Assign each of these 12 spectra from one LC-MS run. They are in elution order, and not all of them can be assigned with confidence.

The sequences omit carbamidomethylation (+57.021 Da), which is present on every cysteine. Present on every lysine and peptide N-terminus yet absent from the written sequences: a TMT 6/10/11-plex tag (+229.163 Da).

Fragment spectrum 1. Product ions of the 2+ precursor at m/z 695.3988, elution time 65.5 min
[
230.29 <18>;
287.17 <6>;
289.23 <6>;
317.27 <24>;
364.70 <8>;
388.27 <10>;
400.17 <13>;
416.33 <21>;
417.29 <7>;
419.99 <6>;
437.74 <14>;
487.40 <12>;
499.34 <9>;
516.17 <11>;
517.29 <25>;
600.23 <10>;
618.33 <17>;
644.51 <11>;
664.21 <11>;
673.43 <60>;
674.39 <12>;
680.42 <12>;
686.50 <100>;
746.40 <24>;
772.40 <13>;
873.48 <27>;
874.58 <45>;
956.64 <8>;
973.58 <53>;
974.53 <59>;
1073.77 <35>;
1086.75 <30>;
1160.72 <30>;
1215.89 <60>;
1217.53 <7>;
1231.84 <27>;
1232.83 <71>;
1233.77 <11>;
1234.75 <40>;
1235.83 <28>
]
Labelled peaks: y4 (516.17), y5 (644.51), y6 (772.40), y7 (873.48), y8 (974.53), y9 (1073.77), b1 (317.27), b2 (416.33), b3 (517.29), b4 (618.33), b5 (746.40), b6 (874.58), b7 (973.58), b8 (1086.75), b9 (1215.89), y2-NH3 (287.17), y3-NH3 (400.17), b4-H2O (600.23), a1 (289.23), a2 (388.27), b3-H2O or y4-NH3 (499.34), b7-NH3 or y8-H2O (956.64), precursor-H2O^2 (686.50)
Rank 1: SVTTQQVLER - 0.99

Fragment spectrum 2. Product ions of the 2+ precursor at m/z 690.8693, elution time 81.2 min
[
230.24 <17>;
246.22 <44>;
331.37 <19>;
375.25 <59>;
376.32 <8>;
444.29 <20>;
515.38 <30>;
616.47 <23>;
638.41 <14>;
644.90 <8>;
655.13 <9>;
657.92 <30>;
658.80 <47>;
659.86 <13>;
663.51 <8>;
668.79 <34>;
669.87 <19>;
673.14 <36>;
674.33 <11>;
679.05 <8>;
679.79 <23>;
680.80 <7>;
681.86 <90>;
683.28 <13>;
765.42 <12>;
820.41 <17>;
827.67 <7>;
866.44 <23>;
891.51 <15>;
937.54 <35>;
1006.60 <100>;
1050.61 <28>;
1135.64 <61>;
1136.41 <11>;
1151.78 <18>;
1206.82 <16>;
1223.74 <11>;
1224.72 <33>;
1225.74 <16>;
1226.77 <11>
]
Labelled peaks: y2 (246.22), y3 (375.25), y7 (765.42), y8 (866.44), y9 (937.54), y10 (1050.61), b1 (331.37), b2 (444.29), b3 (515.38), b4 (616.47), b6 (820.41), b7 (891.51), b8 (1006.60), b9 (1135.64), b10 (1206.82), precursor-H2O^2 (681.86), y3+i (376.32)
Rank 1: TLATGFADQ[Deamidated]AR - 0.99

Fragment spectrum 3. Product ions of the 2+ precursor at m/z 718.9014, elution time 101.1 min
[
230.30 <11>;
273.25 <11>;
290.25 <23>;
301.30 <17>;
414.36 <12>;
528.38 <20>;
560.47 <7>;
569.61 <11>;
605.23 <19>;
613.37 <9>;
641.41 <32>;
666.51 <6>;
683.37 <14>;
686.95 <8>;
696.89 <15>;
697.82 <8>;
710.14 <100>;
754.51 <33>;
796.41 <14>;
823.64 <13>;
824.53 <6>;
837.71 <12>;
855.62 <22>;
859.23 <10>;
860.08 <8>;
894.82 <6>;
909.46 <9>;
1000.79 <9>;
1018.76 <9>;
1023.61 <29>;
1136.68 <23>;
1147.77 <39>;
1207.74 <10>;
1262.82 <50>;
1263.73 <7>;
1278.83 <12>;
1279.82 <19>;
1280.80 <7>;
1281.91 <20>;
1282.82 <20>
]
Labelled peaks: y2 (290.25), y5 (683.37), y6 (796.41), y7 (909.46), y8 (1023.61), y9 (1136.68), b1 (301.30), b2 (414.36), b3 (528.38), b4 (641.41), b5 (754.51), b6 (855.62), b7 (1018.76), b8 (1147.77), b9 (1262.82), y5-NH3 (666.51), a1 (273.25), precursor-H2O^2 (710.14), b9+i (1263.73)
Rank 1: AINLITYEDR - 0.99

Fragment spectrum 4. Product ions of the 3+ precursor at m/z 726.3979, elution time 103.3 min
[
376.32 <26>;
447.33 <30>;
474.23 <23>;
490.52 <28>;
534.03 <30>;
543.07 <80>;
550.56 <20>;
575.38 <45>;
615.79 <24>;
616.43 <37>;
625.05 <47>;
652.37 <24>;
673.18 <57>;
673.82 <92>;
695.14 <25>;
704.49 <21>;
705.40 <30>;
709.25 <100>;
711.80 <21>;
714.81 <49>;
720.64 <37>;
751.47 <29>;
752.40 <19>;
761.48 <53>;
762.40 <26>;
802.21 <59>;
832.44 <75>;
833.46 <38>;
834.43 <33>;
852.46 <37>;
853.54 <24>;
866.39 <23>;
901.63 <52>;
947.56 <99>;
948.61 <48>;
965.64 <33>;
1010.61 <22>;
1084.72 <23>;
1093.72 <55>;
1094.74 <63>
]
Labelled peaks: y1 (376.32), y2 (447.33), y3 (575.38), y4 (704.49), y5 (761.48), y6 (832.44), y7 (947.56), y8 (1084.72), y8^2 (543.07), b4 (652.37), b5 (751.47), b6 (852.46), b7 (965.64), b8 (1093.72), b9^2 (615.79), b10^2 (673.82), b11^2 (709.25), b13^2 (802.21), b14^2 (866.39), b15^2 (901.63), precursor-H2O^3 (720.64), y5+i (762.40), y6+i (833.46), b6+i (853.54), y7+i (948.61)
Rank 1: FGFAVTIQHN[Deamidated]AGEQAK - 0.95

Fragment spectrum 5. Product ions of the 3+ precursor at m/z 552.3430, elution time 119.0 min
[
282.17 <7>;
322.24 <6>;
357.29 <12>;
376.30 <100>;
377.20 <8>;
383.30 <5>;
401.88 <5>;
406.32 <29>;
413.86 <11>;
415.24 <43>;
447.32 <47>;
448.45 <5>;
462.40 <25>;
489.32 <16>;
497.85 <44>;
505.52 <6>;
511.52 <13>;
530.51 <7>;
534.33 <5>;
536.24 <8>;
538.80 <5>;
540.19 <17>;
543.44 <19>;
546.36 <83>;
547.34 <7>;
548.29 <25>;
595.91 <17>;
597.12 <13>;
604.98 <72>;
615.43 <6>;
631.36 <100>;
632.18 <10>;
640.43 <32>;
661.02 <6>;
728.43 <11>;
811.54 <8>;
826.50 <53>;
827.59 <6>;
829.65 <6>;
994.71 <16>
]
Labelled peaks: y1 (376.30), y2 (447.32), y3 (548.29), y6 (829.65), y6^2 (415.24), b5^2 (357.29), b6 (826.50), b6^2 (413.86), b7^2 (462.40), b8 (994.71), b8^2 (497.85), b10^2 (604.98), b11^2 (640.43), y3-H2O (530.51), y6-H2O (811.54), y6-H2O^2 (406.32), y8-H2O^2 (511.52), b10-H2O^2 (595.91), b11-H2O^2 (631.36), precursor-H2O^3 (546.36), y1+i (377.20), y2+i (448.45), b6+i (827.59)
Rank 1: TDLGPLPALTAK - 0.99

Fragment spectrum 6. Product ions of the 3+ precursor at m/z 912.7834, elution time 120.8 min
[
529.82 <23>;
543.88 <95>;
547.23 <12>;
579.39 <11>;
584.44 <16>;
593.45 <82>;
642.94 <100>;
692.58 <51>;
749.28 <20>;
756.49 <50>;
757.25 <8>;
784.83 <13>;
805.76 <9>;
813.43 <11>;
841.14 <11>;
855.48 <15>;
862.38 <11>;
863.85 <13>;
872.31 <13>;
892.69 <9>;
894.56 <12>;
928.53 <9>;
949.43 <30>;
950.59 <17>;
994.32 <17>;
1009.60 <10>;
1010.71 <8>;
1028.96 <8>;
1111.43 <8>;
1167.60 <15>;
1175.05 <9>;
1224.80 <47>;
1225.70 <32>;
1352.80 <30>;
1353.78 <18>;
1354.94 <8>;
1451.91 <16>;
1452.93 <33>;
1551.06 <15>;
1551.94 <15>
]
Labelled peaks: y4 (547.23), y6 (749.28), y7 (862.38), y8 (1009.60), y12 (1352.80), y13 (1451.91), y14 (1551.06), b7 (949.43), b8^2 (543.88), b9^2 (593.45), b10^2 (642.94), b11^2 (692.58), b12^2 (756.49), b13^2 (784.83), b14^2 (813.43), b15^2 (863.85), b17^2 (994.32), b16-H2O^2 (928.53), y10^2 or b9-H2O^2 (584.44), y10 or b9-H2O (1167.60), y21^2 or b20^2 (1175.05), y11 or b21^2 (1224.80), b7+i (950.59), y12+i (1353.78), y14+i (1551.94)
Rank 1: SAEEMGDHVVVQGGTFLSDCVLR as its M+1 isotope - 0.99

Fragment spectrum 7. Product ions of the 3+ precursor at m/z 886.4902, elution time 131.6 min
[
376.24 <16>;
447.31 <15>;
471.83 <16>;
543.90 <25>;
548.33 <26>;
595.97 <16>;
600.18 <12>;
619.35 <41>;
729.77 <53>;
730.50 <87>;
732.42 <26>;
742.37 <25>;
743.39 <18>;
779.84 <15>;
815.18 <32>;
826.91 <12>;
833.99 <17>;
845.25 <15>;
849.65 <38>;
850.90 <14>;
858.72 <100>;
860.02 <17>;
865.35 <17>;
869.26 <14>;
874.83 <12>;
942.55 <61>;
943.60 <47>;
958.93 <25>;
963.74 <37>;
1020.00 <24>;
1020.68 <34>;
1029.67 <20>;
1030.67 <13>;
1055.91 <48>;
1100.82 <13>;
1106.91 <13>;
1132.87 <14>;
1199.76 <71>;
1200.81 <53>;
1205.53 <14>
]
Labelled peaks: y1 (376.24), y2 (447.31), y3 (548.33), y4 (619.35), y5 (732.42), y7 (942.55), y7^2 (471.83), y8 (1029.67), y12^2 (729.77), y16^2 (958.93), b4 (742.37), b7^2 (543.90), b11^2 (779.84), b12^2 (815.18), b13^2 (858.72), b15^2 (963.74), b16^2 (1020.00), b17^2 (1055.91), y7+i (943.60), y8+i (1030.67)
Rank 1: LHDFPGW[Trp->Kynurenin]LPNM[Oxidation]ASPLLATAK - 0.85; else other - 0.15

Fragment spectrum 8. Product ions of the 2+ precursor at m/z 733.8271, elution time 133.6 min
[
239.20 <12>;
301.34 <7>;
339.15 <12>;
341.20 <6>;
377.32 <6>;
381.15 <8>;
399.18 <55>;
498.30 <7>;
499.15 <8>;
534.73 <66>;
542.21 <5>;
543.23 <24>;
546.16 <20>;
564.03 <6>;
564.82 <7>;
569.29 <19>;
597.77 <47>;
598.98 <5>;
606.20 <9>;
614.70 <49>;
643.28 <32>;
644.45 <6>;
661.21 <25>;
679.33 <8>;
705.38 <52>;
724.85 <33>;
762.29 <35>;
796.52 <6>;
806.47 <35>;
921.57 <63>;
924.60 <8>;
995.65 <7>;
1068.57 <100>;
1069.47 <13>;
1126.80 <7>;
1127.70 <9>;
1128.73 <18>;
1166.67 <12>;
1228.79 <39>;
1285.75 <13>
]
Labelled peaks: y2 (239.20), y3 (399.18), y4 (546.16), y5 (661.21), y6 (762.29), b1 (377.32), b4 (606.20), b5 (705.38), b6 (806.47), b7 (921.57), b8 (1068.57), b9 (1228.79), b10 (1285.75), y3-H2O (381.15), precursor-H2O^2 (724.85), b8+i (1069.47)
Rank 1: FGGDVTDFCGY - 0.99

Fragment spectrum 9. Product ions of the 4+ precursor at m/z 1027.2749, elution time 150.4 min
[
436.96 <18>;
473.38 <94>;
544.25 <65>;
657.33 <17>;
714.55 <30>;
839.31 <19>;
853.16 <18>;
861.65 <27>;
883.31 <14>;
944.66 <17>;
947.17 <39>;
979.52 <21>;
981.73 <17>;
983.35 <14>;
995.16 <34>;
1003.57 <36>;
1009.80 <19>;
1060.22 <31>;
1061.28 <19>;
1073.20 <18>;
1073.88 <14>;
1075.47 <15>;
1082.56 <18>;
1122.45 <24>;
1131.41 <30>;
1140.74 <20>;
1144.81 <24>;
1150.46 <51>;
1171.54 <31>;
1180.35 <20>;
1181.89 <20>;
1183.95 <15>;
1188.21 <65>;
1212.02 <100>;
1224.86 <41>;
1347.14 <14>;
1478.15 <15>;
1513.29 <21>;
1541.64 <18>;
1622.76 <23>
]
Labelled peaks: y2 (473.38), y3 (544.25), y4 (657.33), y5 (714.55), y6 (861.65), y20^2 (1171.54), b4^2 (436.96), b12^2 (883.31), b14^2 (947.17), b15^2 (1003.57), b16^2 (1060.22), b19^2 (1224.86), b25^2 (1541.64), b26^2 (1622.76), b6-NH3 (1009.80)
Rank 1: EVGKPGM[Oxidation]ICCASAGLLDDVDQFDAGYFGIAPK as its M+1 isotope - 0.90

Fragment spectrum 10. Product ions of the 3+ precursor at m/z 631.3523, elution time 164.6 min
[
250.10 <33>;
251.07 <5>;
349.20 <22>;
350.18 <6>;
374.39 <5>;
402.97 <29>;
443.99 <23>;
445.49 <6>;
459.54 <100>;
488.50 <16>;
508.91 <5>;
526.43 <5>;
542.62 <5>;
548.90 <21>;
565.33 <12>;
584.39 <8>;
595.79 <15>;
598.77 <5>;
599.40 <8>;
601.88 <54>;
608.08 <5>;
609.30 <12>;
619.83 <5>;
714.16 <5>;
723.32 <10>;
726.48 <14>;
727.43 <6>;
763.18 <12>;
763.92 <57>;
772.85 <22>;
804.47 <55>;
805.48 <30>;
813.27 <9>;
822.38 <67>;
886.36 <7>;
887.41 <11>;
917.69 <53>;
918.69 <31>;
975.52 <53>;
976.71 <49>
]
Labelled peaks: y2 (250.10), y3 (349.20), y9 (975.52), b4 (584.39), b6 (804.47), b6^2 (402.97), b7 (917.69), b7^2 (459.54), b10^2 (608.08), b12^2 (723.32), b13^2 (772.85), b14^2 (822.38), b12-H2O^2 (714.16), b14-H2O^2 (813.27), y3+i (350.18), b6+i (805.48), b7+i (918.69)
Rank 1: VLAAYGIPTVETVVCA - 0.90

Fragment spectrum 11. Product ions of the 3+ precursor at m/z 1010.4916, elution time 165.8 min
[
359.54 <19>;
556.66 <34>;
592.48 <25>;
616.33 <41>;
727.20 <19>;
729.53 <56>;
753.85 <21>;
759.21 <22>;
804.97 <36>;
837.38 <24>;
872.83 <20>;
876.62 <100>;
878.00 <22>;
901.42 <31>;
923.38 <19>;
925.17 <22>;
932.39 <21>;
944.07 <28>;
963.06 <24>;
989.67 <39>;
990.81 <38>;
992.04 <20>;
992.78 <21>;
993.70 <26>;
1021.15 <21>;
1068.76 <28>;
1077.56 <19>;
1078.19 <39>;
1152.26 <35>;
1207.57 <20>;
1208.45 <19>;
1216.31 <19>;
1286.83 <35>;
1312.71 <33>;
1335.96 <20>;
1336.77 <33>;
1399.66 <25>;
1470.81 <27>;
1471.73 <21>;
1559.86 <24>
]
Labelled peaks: y5 (616.33), y6 (729.53), y7 (876.62), y8 (989.67), y11 (1286.83), y14 (1559.86), b7^2 (592.48), b8 (1312.71), b9 (1399.66), b10 (1470.81), b13^2 (872.83), b16^2 (1021.15), b17^2 (1077.56), b19^2 (1207.57), b17-H2O^2 (1068.76), b10+i (1471.73)
Rank 1: YPWCEM[Oxidation]AESATN[Deamidated]GPTVLFLQELAR - 0.80; else other - 0.20

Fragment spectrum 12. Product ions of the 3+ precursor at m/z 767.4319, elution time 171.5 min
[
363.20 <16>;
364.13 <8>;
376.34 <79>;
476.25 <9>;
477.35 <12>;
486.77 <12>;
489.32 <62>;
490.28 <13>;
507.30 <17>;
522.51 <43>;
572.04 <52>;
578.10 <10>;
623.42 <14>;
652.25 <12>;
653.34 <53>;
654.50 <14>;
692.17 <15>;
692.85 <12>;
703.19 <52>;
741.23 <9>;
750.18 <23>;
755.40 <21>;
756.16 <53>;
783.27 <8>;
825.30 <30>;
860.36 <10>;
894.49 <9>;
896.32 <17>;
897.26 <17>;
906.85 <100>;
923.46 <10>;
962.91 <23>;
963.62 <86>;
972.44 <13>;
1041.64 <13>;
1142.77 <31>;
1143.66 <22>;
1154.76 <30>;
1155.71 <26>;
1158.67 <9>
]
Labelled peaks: y1 (376.34), y2 (489.32), y3 (652.25), y5 (896.32), y7 (1158.67), b7 (972.44), b8^2 (522.51), b9 (1142.77), b9^2 (572.04), b10^2 (653.34), b11^2 (703.19), b13^2 (825.30), b14^2 (906.85), b15^2 (962.91), y2+i (490.28), b9+i (1143.66)
Rank 1: N[Deamidated]TTAQLIAVYVDEYLK - 0.55; else NTTAQ[Deamidated]LIAVYVDEYLK - 0.30; else other - 0.15
Same sequence; the site is what is uncertain.

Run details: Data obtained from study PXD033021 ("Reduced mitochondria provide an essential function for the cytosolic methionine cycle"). Source species: Paratrimastix pyriformis. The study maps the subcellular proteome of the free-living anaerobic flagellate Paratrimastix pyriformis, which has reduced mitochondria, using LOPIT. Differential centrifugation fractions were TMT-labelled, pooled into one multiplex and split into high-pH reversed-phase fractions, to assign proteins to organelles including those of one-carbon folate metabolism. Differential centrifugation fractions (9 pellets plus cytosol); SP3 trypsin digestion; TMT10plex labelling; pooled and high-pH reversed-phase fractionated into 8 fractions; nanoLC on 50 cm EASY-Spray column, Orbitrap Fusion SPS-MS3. Experimental condition: material: cells; tmt channels: differential centrifugation subcellular fractions (LOPIT). The proteins were cleaved with trypsin. Recorded with CID fragmentation (instrument: Orbitrap Fusion). Expect fragment mass errors of up to 0.5 m/z.